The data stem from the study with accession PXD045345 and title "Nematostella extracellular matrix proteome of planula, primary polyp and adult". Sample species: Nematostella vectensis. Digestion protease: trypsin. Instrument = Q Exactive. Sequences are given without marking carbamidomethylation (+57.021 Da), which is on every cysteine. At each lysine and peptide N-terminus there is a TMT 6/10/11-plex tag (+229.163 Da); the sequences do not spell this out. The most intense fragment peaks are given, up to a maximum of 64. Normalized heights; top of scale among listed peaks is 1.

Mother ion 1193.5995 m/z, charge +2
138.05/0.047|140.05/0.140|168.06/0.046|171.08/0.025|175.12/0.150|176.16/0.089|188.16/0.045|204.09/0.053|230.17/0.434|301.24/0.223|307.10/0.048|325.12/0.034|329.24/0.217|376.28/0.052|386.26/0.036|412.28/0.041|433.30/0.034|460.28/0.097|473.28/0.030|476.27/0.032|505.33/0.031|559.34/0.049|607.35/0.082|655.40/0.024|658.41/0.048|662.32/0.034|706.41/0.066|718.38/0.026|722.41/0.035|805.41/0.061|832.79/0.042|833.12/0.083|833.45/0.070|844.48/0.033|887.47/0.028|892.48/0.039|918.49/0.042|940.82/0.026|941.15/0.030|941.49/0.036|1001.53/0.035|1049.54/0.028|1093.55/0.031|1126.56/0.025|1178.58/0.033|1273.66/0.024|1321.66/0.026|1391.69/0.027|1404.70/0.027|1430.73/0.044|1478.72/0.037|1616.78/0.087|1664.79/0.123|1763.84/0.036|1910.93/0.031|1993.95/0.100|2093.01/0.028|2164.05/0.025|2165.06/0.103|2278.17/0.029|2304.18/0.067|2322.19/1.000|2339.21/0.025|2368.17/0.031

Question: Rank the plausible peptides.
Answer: VM(+15.99)FVGESNVEMLSGSTAVQR
Assignment confidence: 0.98

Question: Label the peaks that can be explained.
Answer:
* 175.12 = y1
* 473.28 = y4
* 718.38 = y7
* 805.41 = y8
* 918.49 = y9
* 1049.54 = y10
* 1178.58 = y11
* 1391.69 = y13
* 1478.72 = y14
* 1664.79 = y16
* 1763.84 = y17
* 1910.93 = y18
* 329.24 = b1
* 476.27 = b2
* 722.41 = b4
* 1993.95 = y19-CH4SO
* 412.28 = b2-CH4SO
* 559.34 = b3-CH4SO
* 658.41 = b4-CH4SO
* 844.48 = b6-CH4SO
* 1273.66 = b10-CH4SO
* 1404.70 = b11-CH4SO
* 301.24 = a1
* 230.17 = cleaved tag

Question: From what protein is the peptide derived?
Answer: SH2 domain-containing protein (NEMVEDRAFT_v1g91231, A7RRM1), residues 142 to 161.

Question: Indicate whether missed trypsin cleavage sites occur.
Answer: None present.